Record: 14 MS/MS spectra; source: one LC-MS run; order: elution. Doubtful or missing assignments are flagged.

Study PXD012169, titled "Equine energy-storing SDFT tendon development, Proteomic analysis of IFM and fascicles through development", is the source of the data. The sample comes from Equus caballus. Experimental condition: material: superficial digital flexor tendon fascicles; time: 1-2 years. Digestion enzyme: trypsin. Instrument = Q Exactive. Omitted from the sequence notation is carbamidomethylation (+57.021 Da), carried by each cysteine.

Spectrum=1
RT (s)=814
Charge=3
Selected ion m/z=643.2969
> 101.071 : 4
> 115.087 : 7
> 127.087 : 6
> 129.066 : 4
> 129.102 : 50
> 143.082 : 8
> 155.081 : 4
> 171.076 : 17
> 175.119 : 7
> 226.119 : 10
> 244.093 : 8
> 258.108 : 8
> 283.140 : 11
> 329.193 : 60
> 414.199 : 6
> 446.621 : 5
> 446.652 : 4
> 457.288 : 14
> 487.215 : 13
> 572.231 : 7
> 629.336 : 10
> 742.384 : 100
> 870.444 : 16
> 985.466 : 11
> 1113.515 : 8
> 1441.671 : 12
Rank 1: GDKGEP[+15.9949]GSAGADGAP[+15.9949]GKDGPR
Confidence: 35%
Ions assigned: 101.07 (internal-AG-CO), 127.09 (internal-GP-CO), 129.07 (internal-AG), 155.08 (internal-GP), 171.08 (b4-NH3++), 175.12 (y1), 244.09 (internal-GAD), 258.11 (internal-P[+15.9949]GS), 283.14 (b3-H2O), 329.19 (y3), 414.20 (internal-P[+15.9949]GKD), 487.22 (b5), 629.34 (y6), 742.38 (y7), 870.44 (y9), 985.47 (y10), 1441.67 (y16)

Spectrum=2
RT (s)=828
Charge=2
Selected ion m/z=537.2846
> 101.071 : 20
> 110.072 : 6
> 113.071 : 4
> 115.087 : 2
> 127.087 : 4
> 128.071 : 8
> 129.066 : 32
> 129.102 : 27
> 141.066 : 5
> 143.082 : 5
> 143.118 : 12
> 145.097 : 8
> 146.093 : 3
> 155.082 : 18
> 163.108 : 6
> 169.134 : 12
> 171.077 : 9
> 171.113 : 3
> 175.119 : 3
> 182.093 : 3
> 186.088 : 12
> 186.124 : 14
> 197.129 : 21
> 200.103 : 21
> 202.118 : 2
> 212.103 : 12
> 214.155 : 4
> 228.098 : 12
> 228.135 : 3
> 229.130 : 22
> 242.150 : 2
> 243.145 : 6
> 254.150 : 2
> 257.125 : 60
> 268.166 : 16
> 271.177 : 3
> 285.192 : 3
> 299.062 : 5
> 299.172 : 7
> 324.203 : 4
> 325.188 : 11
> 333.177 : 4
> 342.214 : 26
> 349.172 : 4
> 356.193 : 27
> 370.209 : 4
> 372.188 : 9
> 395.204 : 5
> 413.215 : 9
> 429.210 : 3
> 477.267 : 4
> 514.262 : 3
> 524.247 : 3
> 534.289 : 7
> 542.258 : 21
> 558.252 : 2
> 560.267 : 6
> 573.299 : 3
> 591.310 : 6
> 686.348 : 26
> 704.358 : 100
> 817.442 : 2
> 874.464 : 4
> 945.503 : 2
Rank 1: GAGAIAGASASP[+15.9949]K
Confidence: 40%
Ions assigned: 101.07 (a2), 129.07 (b2), 129.10 (y1-H2O), 186.09 (b3), 200.10 (internal-AGA), 229.13 (a4), 242.15 (y2-H2O), 257.13 (b4), 342.21 (a5), 370.21 (b5), 686.35 (y8-H2O), 704.36 (y8), 817.44 (y9), 945.50 (y11)

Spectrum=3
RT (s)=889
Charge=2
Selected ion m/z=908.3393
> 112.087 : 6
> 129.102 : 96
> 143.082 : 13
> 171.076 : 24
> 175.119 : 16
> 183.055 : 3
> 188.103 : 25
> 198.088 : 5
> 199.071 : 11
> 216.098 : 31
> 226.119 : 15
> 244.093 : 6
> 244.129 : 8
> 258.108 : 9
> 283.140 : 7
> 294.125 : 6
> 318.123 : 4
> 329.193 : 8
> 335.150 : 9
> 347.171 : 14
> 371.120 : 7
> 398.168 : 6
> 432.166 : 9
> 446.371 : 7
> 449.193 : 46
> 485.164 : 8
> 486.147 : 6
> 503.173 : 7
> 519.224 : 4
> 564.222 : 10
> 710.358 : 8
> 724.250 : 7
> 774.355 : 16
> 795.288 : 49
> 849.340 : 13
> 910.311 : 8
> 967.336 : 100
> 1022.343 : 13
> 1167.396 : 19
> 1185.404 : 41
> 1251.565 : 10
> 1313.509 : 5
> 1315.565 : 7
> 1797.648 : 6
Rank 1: NTDGDKW[+31.9898]GDACDNCR
Confidence: 90%
Precursor error: +3.1 ppm; Cleavages seen: 11 of 14; Order not fixed by the main ion series: N1-T2, D3-D5
Ions assigned: 112.09 (imm(R-NH3)), 175.12 (y1), 188.10 (a2), 198.09 (b2-H2O), 199.07 (b2-NH3), 216.10 (b2), 244.09 (internal-GDA), 244.13 (internal-DK), 318.12 (y2-NH3), 335.15 (y2), 347.17 (internal-KW[+31.9898]), 371.12 (b4-NH3), 432.17 (y3-NH3), 449.19 (y3), 485.16 (b5-H2O), 486.15 (b5-NH3), 503.17 (b5), 519.22 (internal-GDKW[+31.9898]), 564.22 (y4), 724.25 (y5), 795.29 (y6), 849.34 (b7), 910.31 (y7), 967.34 (y8), 1167.40 (y9-H2O), 1185.40 (y9), 1313.51 (y10)

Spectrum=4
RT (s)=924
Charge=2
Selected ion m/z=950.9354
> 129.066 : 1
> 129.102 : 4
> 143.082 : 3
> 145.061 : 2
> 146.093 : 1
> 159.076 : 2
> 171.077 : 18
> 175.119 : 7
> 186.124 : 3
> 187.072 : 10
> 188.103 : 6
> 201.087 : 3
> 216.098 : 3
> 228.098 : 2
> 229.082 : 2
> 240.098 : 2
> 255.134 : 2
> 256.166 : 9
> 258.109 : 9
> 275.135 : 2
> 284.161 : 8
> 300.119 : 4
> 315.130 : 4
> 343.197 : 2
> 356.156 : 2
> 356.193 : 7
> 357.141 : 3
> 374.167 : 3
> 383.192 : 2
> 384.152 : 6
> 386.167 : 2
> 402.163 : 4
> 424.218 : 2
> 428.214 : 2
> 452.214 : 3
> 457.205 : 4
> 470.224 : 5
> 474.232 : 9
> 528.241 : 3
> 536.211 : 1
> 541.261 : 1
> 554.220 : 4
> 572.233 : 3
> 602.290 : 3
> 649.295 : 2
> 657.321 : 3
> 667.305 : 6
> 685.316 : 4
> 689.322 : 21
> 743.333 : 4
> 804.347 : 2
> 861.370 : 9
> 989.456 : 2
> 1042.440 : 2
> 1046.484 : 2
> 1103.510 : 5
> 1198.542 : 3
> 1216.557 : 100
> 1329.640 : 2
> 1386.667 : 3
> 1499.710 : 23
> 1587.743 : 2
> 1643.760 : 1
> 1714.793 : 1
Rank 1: GEAGSP[+15.9949]GIP[+15.9949]GGKGDSGAP[+15.9949]GER
Confidence: 75%
Ions assigned: 129.07 (internal-AG), 143.08 (internal-P[+15.9949]G-CO), 145.06 (internal-GS), 159.08 (a2), 171.08 (internal-P[+15.9949]G), 175.12 (y1), 186.12 (internal-GK), 187.07 (b2), 201.09 (internal-EA), 216.10 (internal-AGS), 228.10 (internal-P[+15.9949]GG), 240.10 (b3-H2O), 258.11 (b3), 284.16 (internal-P[+15.9949]GI), 300.12 (internal-P[+15.9949]GE), 315.13 (b4), 356.19 (internal-P[+15.9949]GGK), 374.17 (a5), 384.15 (b5-H2O), 402.16 (b5), 457.21 (y4-NH3), 474.23 (y4), 528.24 (y5-NH3), 554.22 (b7-H2O), 572.23 (b7), 602.29 (y6), 657.32 (a8), 667.31 (b8-H2O), 685.32 (b8), 689.32 (y7), 804.35 (y8), 861.37 (y9), 1046.48 (y11), 1103.51 (y12), 1198.54 (y13-H2O), 1216.56 (y13), 1329.64 (y14), 1386.67 (y15), 1499.71 (y16), 1643.76 (y18), 1714.79 (y19)

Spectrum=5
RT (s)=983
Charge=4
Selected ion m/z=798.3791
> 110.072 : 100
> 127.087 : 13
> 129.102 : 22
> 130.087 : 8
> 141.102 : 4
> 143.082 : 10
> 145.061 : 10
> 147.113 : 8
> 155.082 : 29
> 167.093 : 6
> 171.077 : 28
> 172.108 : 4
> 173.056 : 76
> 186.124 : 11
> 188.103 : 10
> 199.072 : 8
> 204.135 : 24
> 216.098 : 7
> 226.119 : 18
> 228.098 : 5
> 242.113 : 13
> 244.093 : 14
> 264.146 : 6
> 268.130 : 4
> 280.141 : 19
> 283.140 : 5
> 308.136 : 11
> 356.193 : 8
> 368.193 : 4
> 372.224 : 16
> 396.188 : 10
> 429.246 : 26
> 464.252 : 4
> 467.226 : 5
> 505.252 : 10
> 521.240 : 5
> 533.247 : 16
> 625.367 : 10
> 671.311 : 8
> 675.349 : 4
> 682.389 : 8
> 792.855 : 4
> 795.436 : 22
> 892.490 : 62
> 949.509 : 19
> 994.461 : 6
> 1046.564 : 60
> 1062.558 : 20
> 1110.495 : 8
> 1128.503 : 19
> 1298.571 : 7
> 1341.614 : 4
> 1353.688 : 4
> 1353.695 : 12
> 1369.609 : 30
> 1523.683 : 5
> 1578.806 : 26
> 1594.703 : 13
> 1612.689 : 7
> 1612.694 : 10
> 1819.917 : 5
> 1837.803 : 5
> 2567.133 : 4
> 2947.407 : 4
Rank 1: DGAP[+15.9949]GGKGDRGENGSP[+15.9949]GAPGAP[+15.9949]GHPGPP[+15.9949]GPVGPAGK
Confidence: 20%
Other contenders: DGAP[+15.9949]GGKGDRGENGSP[+15.9949]GAPGAPGHP[+15.9949]GPP[+15.9949]GPVGPAGK, probability 10%
Ions assigned (top candidate): 110.07 (imm(H)), 127.09 (internal-PG-CO), 129.10 (y1-H2O), 130.09 (y1-NH3), 143.08 (internal-P[+15.9949]G-CO), 145.06 (a2), 147.11 (y1), 155.08 (internal-PG), 171.08 (internal-P[+15.9949]G), 173.06 (b2), 186.12 (y2-H2O), 204.14 (y2), 216.10 (a3), 226.12 (internal-GAP), 228.10 (internal-P[+15.9949]GG), 242.11 (internal-GAP[+15.9949]), 244.09 (b3), 268.13 (internal-GPP[+15.9949]), 283.14 (internal-GAPG), 308.14 (internal-P[+15.9949]GH), 356.19 (internal-P[+15.9949]GGK), 372.22 (y4), 396.19 (internal-P[+15.9949]GAPG), 429.25 (y5), 464.25 (internal-PP[+15.9949]GPV), 467.23 (internal-P[+15.9949]GAPGA), 533.25 (internal-PGAP[+15.9949]GH), 625.37 (y7), 682.39 (y8), 795.44 (y9), 892.49 (y10), 949.51 (y11), 1046.56 (y12), 1353.69 (y15), 1578.81 (y18), 1612.69 (b18), 1819.92 (y21), 1837.80 (b21), 2947.41 (y33)

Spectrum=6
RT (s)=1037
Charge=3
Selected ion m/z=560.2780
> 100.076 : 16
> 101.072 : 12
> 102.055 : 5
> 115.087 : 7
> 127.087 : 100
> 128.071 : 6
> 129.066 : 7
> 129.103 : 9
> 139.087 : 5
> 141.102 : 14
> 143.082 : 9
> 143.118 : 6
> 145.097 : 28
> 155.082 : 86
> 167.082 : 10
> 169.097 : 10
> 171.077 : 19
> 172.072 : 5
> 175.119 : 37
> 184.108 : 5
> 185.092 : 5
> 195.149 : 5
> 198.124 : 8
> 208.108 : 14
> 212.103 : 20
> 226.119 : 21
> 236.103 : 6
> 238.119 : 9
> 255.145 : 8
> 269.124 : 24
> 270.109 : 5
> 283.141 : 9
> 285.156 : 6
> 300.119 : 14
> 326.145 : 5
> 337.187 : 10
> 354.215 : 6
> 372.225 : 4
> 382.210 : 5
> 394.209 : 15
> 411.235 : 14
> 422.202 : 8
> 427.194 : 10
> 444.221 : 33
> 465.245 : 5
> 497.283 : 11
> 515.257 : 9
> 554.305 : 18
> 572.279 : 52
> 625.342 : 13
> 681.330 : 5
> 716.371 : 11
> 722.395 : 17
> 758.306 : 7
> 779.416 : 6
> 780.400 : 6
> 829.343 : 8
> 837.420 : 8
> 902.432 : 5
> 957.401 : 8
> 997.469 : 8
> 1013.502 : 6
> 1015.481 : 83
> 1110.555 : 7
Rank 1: none found

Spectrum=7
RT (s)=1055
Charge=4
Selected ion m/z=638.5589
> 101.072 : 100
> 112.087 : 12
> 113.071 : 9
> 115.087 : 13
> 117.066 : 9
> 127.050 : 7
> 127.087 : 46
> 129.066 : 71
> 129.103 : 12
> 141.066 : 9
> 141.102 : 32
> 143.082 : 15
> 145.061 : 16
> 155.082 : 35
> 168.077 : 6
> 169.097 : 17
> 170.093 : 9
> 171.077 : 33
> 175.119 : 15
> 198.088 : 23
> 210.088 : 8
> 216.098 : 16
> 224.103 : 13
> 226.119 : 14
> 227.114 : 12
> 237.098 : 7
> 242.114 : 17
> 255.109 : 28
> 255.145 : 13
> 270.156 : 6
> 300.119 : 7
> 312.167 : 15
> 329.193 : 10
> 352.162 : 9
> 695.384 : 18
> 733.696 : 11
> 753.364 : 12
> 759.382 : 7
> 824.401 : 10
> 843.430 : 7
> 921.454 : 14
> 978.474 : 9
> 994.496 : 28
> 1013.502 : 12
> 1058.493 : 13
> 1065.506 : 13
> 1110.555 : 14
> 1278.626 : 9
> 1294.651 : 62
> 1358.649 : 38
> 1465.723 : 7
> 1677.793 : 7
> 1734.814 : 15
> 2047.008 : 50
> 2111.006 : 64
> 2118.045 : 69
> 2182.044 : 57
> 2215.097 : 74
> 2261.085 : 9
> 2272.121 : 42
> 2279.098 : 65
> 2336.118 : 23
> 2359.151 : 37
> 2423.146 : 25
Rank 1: GASGPAGVRGPNGDSGRP[+15.9949]GEP[+15.9949]GLM[+15.9949]GPR
Confidence: 30%
Ions assigned: 101.07 (a2), 112.09 (imm(R-NH3)), 117.07 (internal-SG-CO), 127.05 (internal-SG-H2O), 127.09 (internal-GP-CO), 129.07 (b2), 141.10 (internal-PA-CO), 143.08 (internal-P[+15.9949]G-CO), 145.06 (internal-SG), 155.08 (internal-GP), 169.10 (internal-PA), 171.08 (internal-P[+15.9949]G), 175.12 (y1), 198.09 (b3-H2O), 216.10 (b3), 224.10 (internal-SGP-H2O), 226.12 (internal-GPA), 242.11 (internal-SGP), 255.11 (b4-H2O), 255.15 (y2-NH3), 270.16 (internal-RP[+15.9949]), 300.12 (internal-P[+15.9949]GE), 312.17 (y3-NH3), 329.19 (y3), 352.16 (b5-H2O), 695.38 (y7-CH4SO), 759.38 (y7), 994.50 (y10-CH4SO), 1058.49 (y10), 1294.65 (y13-CH4SO), 1358.65 (y13), 1677.79 (y17-CH4SO), 1734.81 (y18-CH4SO), 2047.01 (y21-CH4SO), 2111.01 (y21), 2118.05 (y22-CH4SO), 2182.04 (y22), 2215.10 (y23-CH4SO), 2261.09 (y23-H2O), 2272.12 (y24-CH4SO), 2279.10 (y23), 2336.12 (y24), 2359.15 (y25-CH4SO), 2423.15 (y25)

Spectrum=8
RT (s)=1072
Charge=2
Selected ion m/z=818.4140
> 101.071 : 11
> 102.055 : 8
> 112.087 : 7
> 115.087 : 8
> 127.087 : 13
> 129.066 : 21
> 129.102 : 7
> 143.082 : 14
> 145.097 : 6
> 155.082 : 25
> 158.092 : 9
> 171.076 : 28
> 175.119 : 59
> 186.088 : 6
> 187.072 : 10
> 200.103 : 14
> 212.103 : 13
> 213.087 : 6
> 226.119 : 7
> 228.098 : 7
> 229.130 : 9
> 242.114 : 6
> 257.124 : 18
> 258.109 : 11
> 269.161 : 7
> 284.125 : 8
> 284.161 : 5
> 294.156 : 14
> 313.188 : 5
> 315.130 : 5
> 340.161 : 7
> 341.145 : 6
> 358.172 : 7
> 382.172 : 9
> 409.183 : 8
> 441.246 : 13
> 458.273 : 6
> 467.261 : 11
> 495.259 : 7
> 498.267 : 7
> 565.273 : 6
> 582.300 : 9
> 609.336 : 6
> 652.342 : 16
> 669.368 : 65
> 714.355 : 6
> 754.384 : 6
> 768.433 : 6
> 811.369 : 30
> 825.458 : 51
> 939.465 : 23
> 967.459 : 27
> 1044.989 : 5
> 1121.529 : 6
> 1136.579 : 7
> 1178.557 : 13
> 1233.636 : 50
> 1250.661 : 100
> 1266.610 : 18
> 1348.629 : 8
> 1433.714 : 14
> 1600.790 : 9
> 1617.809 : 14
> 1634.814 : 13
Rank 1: GAAGEPGRDGVPGGP[+15.9949]GIR
Confidence: 75%
Ions assigned: 101.07 (a2), 102.06 (imm(E)), 112.09 (imm(R-NH3)), 115.09 (internal-AA-CO), 127.09 (internal-PG-CO), 129.07 (b2), 143.08 (internal-AA), 155.08 (internal-PG), 158.09 (y1-NH3), 171.08 (internal-GP[+15.9949]), 175.12 (y1), 187.07 (internal-GE), 200.10 (b3), 212.10 (internal-PGG), 228.10 (internal-GGP[+15.9949]), 229.13 (a4), 257.12 (b4), 258.11 (internal-AGE), 284.13 (internal-GEP), 284.16 (internal-P[+15.9949]GI), 341.15 (internal-GEPG), 382.17 (internal-PGGP[+15.9949]G), 441.25 (y4-NH3), 458.27 (y4), 495.26 (internal-PGGP[+15.9949]GI), 498.27 (y5-NH3), 582.30 (internal-PGRDGV), 652.34 (y7-NH3), 669.37 (y7), 754.38 (y16++), 768.43 (y8), 811.37 (b9), 825.46 (y9), 939.47 (a11), 967.46 (b11), 1121.53 (b13), 1136.58 (y12-NH3), 1178.56 (b14), 1233.64 (y13-NH3), 1250.66 (y13), 1348.63 (b16)

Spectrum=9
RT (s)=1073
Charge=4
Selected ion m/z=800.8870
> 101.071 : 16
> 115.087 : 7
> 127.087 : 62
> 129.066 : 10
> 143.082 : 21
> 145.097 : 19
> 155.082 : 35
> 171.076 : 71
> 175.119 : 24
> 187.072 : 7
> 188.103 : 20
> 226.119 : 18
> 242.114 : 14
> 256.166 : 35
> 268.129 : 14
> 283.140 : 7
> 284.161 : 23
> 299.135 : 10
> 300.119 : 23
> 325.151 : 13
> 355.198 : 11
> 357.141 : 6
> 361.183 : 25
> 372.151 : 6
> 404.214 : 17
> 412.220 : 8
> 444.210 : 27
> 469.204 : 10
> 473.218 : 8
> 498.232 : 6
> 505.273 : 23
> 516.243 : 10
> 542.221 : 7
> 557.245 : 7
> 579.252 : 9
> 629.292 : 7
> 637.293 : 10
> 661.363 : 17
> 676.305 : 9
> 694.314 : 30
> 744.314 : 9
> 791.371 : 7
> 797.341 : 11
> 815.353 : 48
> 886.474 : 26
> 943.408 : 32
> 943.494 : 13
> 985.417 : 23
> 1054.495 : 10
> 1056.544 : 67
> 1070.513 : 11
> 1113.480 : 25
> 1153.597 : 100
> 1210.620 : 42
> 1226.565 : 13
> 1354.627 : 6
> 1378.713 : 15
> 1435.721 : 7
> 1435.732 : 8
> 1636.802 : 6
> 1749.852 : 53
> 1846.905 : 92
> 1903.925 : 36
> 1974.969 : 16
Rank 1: no confident match

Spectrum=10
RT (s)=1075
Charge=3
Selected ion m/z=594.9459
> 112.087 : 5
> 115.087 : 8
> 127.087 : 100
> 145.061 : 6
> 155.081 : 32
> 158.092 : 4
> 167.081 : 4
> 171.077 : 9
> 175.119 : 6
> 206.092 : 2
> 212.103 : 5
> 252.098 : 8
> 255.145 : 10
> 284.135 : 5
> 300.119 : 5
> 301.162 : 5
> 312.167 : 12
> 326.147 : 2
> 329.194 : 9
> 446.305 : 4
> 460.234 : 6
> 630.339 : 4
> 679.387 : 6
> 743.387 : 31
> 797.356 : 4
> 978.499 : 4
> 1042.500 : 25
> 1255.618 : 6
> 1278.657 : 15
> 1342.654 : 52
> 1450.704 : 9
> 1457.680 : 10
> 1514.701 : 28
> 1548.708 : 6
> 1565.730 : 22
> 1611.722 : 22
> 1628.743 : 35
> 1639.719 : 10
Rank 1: GPNGDSGRP[+15.9949]GEP[+15.9949]GLMGPR
Confidence: 70%
Ions assigned: 112.09 (imm(R-NH3)), 127.09 (a2), 145.06 (internal-SG), 155.08 (b2), 158.09 (y1-NH3), 171.08 (internal-P[+15.9949]G), 175.12 (y1), 212.10 (internal-PN), 252.10 (b3-NH3), 255.15 (y2-NH3), 300.12 (internal-P[+15.9949]GE), 301.16 (internal-SGR), 312.17 (y3-NH3), 326.15 (b4), 329.19 (y3), 460.23 (y4), 630.34 (y6), 743.39 (y7), 1042.50 (y10), 1255.62 (y12), 1342.65 (y13), 1457.68 (y14), 1514.70 (y15), 1611.72 (y16-NH3), 1628.74 (y16)

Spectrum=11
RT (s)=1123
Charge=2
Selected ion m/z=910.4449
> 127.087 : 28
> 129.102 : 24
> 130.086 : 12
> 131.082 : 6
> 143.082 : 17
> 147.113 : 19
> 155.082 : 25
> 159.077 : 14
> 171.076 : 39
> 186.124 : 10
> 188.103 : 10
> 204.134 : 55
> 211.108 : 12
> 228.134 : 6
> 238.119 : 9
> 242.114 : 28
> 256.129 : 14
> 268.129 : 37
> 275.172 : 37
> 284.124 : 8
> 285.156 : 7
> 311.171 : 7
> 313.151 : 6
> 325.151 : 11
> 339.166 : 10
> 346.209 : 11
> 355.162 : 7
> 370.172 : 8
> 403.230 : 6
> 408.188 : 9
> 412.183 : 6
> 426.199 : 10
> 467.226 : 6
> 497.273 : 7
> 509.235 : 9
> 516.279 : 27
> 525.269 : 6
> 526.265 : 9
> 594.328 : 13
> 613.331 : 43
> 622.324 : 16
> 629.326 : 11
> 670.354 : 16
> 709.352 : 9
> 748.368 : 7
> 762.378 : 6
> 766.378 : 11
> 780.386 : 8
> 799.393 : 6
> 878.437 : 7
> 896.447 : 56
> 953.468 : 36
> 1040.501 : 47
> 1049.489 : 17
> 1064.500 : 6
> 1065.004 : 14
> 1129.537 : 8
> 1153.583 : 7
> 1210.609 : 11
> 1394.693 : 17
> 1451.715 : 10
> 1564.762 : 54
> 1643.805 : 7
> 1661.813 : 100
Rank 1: TGPP[+15.9949]GPSGISGP[+15.9949]P[+15.9949]GPP[+15.9949]GAAGK
Confidence: 65%
Other contenders: TGPP[+15.9949]GPSGISGPP[+15.9949]GP[+15.9949]P[+15.9949]GAAGK, probability 10%
Ions assigned (top candidate): 127.09 (internal-GP-CO), 129.10 (y1-H2O), 130.09 (y1-NH3), 131.08 (a2), 143.08 (internal-AA), 147.11 (y1), 155.08 (internal-GP), 159.08 (b2), 171.08 (internal-P[+15.9949]G), 186.12 (y2-H2O), 204.13 (y2), 211.11 (internal-PP[+15.9949]), 228.13 (a3), 238.12 (b3-H2O), 242.11 (internal-GPS), 256.13 (b3), 268.13 (internal-GPP[+15.9949]), 275.17 (y3), 284.12 (internal-GP[+15.9949]P[+15.9949]), 313.15 (internal-P[+15.9949]GAA), 325.15 (internal-GPP[+15.9949]G), 339.17 (internal-PP[+15.9949]GA), 346.21 (y4), 355.16 (internal-P[+15.9949]GPS), 370.17 (internal-P[+15.9949]GAAG), 403.23 (y5), 408.19 (b5-H2O), 412.18 (internal-P[+15.9949]GPSG), 426.20 (b5), 467.23 (internal-PP[+15.9949]GAAG), 509.24 (internal-PP[+15.9949]GPSG), 516.28 (y6), 525.27 (internal-P[+15.9949]GPSGI), 613.33 (y7), 670.35 (y8), 762.38 (b9-H2O), 766.38 (y9-NH3), 780.39 (b9), 896.45 (y10), 953.47 (y11), 1040.50 (y12), 1153.58 (y13), 1210.61 (y14), 1394.69 (y16), 1451.72 (y17), 1564.76 (y18), 1643.81 (y19-H2O), 1661.81 (y19)

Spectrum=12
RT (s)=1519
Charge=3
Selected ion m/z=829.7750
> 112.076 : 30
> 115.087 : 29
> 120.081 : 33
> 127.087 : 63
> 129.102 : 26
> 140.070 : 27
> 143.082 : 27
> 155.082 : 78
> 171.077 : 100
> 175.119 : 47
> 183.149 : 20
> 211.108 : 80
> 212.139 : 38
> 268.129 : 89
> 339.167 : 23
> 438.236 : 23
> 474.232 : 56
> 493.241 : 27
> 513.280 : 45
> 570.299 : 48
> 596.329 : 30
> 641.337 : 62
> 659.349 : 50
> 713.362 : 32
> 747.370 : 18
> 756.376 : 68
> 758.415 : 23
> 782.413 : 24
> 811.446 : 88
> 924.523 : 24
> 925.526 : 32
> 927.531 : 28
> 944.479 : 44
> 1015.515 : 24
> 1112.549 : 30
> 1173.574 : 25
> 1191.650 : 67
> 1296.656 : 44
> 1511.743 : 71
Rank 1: GERGLP[+15.9949]GVAGSLGEP[+15.9949]GPLGIAGPP[+15.9949]GAR
Confidence: 35%
Ions assigned: 175.12 (y1), 268.13 (internal-P[+15.9949]GP), 339.17 (internal-AGPP[+15.9949]), 438.24 (internal-P[+15.9949]GPLG), 513.28 (b5), 570.30 (y6), 596.33 (y13++), 641.34 (y7), 782.41 (b8), 811.45 (y9), 924.52 (y10), 1191.65 (y13), 1296.66 (b14)

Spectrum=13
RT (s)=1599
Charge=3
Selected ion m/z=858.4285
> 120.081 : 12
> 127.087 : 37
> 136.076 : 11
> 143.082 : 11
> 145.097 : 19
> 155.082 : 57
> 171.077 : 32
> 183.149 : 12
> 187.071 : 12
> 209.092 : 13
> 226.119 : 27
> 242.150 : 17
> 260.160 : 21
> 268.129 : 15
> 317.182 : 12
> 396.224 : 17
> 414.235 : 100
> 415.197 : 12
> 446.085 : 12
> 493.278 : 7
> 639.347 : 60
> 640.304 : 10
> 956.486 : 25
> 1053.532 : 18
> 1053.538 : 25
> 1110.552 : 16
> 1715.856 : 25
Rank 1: GSDGSVGPVGPAGPIGSAGPP[+15.9949]GFPGAPGP[+15.9949]K
Confidence: 35%
Ions assigned: 120.08 (imm(F)), 127.09 (internal-GP-CO), 143.08 (internal-P[+15.9949]G-CO), 155.08 (internal-GP), 171.08 (internal-P[+15.9949]G), 226.12 (internal-GPA), 242.15 (y2-H2O), 260.16 (y2), 268.13 (internal-GPP[+15.9949]), 317.18 (y3), 396.22 (y4-H2O), 414.24 (y4), 415.20 (internal-PP[+15.9949]GF), 493.28 (internal-PAGPIG), 639.35 (y7), 956.49 (y10), 1053.54 (y11), 1110.55 (y12)

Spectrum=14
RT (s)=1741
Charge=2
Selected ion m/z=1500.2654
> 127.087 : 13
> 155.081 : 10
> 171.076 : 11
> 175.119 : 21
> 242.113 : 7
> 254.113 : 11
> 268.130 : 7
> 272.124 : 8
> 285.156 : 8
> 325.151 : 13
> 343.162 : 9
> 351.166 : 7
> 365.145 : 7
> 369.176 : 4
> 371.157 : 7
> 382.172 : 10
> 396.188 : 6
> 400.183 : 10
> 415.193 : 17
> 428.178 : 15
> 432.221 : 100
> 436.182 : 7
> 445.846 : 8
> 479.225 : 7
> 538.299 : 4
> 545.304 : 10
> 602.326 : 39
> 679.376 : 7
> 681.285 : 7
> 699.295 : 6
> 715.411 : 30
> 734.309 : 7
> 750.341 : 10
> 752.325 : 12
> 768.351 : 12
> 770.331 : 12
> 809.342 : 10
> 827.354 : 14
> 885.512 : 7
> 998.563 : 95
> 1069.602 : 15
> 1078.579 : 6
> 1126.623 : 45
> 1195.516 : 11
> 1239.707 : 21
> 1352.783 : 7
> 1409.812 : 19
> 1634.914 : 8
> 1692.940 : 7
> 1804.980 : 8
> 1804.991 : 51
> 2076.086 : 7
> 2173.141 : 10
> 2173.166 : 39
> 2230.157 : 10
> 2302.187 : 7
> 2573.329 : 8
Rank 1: GPSGEP[+15.9949]GTAGPP[+15.9949]GTP[+15.9949]GPQGLLGAP[+15.9949]GILGLP[+15.9949]GSR
Confidence: 70%
Ions assigned: 127.09 (a2), 155.08 (b2), 171.08 (internal-P[+15.9949]G), 175.12 (y1), 242.11 (b3), 254.11 (internal-P[+15.9949]GT-H2O), 268.13 (internal-GPP[+15.9949]), 272.12 (internal-P[+15.9949]GT), 325.15 (internal-GPP[+15.9949]G), 343.16 (internal-P[+15.9949]GTA), 369.18 (internal-PP[+15.9949]GT), 371.16 (internal-PSGE), 396.19 (internal-P[+15.9949]GPQ), 400.18 (a5), 415.19 (y4-NH3), 428.18 (b5), 432.22 (y4), 545.30 (y5), 602.33 (y6), 681.29 (b8-H2O), 699.30 (b8), 715.41 (y7), 752.33 (b9-H2O), 770.33 (b9), 809.34 (b10-H2O), 827.35 (b10), 885.51 (y9), 998.56 (y10), 1069.60 (y11), 1078.58 (y23-NH3++), 1126.62 (y12), 1195.52 (b14), 1239.71 (y13), 1352.78 (y14), 1409.81 (y15), 1634.91 (y17), 1804.99 (y19), 2173.17 (y23)